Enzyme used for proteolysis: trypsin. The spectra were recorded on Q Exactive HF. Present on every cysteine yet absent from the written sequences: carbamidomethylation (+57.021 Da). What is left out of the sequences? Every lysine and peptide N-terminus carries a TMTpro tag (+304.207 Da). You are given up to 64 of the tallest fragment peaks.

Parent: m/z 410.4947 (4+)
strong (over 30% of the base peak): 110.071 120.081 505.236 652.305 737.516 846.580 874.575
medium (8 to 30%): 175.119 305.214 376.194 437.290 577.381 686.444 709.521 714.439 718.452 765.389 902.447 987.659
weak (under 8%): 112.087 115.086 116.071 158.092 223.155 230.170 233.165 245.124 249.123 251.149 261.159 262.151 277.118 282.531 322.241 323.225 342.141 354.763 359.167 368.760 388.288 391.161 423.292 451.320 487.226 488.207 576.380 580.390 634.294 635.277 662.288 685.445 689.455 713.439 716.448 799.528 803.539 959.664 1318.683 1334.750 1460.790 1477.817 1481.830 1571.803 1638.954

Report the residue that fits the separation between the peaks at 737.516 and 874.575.
Gap 137.059: histidine (H), residue mass 137.059.

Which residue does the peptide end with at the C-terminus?
R, that is, arginine.

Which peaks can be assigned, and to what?
175.12: y1, 262.15: y2, 376.19: y3, 505.24: y4, 652.31: y5, 765.39: y6, 902.45: y7, 737.52: b1, 874.58: b2, 987.66: b3, 158.09: y1-NH3, 245.12: y2-NH3, 359.17: y3-NH3, 487.23: y4-H2O, 488.21: y4-NH3, 634.29: y5-H2O, 635.28: y5-NH3, 709.52: a1, 846.58: a2, 959.66: a3, 1638.95: parent, 223.16: int(HL-CO), 233.17: int(LF-CO), 249.12: int(FE-CO), 251.15: int(HL), 261.16: int(LF), 277.12: int(FE), 391.16: int(FEN), 110.07: imm H, 112.09: imm R-NH3, 120.08: imm F, 305.21: intact tag

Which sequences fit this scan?
KHLFENSR (confidence 99%)